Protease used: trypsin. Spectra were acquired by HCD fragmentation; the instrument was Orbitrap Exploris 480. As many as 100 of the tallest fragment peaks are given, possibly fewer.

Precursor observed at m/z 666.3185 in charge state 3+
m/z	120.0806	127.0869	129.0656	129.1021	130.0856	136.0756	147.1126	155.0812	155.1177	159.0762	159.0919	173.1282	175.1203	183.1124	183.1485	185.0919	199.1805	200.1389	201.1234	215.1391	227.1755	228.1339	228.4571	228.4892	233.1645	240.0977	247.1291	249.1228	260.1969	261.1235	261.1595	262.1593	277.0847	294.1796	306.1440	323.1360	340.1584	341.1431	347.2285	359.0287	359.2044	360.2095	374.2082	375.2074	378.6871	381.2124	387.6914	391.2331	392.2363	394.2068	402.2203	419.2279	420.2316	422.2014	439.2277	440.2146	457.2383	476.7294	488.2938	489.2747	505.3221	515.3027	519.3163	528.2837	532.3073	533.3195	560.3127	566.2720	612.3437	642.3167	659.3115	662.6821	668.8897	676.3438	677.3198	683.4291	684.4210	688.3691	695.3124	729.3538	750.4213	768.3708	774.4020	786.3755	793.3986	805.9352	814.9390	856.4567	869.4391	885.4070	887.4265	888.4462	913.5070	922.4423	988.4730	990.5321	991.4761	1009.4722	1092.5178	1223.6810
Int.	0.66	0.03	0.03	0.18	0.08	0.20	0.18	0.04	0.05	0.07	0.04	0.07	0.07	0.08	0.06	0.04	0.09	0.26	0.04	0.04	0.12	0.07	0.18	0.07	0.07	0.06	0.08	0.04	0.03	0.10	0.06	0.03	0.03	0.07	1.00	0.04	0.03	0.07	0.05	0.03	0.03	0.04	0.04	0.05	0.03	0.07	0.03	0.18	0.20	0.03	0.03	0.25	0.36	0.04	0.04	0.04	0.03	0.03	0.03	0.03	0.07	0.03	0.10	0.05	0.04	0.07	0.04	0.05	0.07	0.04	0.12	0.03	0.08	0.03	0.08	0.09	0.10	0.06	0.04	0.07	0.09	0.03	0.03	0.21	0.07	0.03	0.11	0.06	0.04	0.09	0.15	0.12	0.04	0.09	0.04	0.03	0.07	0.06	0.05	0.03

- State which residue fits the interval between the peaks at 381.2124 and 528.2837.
  The gap comes to 147.0713. The residue that fits is phenylalanine (F), residue mass 147.0684.

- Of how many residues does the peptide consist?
  17 residues.

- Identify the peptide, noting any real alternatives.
  NLFRFDESTTGSNFSFK
Confidence: very strong
Next best: nothing close

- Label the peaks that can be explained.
  120.0806 Imm-F, 200.1389 a2, 786.3755 y7, 129.1021 y1-H2O, 147.1126 y1, 887.4265 y8, 922.4423 b7, 885.4070 y15++, 130.0856 y1-NH3, 228.1339 b2, 294.1796 y2, 793.3986 b6, 729.3538 y6, 381.2124 y3, 1009.4722 b8, 566.2720 int. FRFD, 1092.5178 b9-H2O, 375.2074 b3, 528.2837 y4, 642.3167 y5, 988.4730 y9, 768.3708 y7-H2O

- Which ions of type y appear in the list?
  y1, y2, y3, y4, y5, y6, y7, y8, y9 and y15.

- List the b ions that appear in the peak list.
  b2, b3, b6, b7 and b8.